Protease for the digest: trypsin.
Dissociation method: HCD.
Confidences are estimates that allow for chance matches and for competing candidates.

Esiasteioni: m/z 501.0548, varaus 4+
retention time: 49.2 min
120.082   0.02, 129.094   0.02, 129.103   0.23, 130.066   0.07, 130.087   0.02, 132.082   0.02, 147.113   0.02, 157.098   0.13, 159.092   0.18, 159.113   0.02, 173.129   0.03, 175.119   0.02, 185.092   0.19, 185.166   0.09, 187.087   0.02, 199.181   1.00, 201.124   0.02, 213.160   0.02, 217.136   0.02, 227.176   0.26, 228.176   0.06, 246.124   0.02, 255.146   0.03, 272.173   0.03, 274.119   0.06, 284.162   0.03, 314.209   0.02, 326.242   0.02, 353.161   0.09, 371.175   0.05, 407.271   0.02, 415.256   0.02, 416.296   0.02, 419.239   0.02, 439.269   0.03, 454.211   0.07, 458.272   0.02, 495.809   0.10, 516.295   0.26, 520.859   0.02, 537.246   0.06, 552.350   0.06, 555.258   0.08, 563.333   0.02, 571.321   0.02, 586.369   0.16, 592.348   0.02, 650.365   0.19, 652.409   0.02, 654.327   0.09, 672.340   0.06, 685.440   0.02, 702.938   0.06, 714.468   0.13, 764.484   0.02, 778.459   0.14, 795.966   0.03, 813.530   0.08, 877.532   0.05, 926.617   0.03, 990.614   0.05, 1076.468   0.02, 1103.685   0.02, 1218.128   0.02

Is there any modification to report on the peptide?
Yes, as follows: oxidation on M14.

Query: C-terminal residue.
That is lysine (K).

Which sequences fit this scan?
LIPSWTTVILVKSM(ox)LRK (very high)

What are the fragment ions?
129.103: y(1)-H2O | 130.087: y(1)-NH3 | 147.113: y(1) | 157.098: internal PS-CO | 159.092: imm. W | 173.129: internal TV-CO | 185.092: internal PS | 185.166: internal VI-CO | 199.181: a(2) | 201.124: internal TV | 213.160: internal VI | 227.176: b(2) | 246.124: internal SW-CO | 274.119: internal SW | 314.209: internal TVI | 326.242: internal VIL | 407.271: y(7)-CH4SO^2 | 415.256: internal TTVI | 416.296: y(3) | 439.269: y(7)^2 | 495.809: y(8)^2 | 552.350: y(9)^2 | 563.333: y(4) | 586.369: y(5)-CH4SO | 592.348: y(15)^3 | 650.365: y(5) | 652.409: y(11)^2 | 672.340: internal PSWTTV | 702.938: y(12)^2 | 778.459: y(6) | 795.966: y(13)^2 | 813.530: y(7)-CH4SO | 877.532: y(7) | 926.617: y(8)-CH4SO | 990.614: y(8) | 1103.685: y(9)

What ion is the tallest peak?
m/z 199.181 corresponds to a(2), i.e. the first 2 residues (LI), charge 1+, minus CO.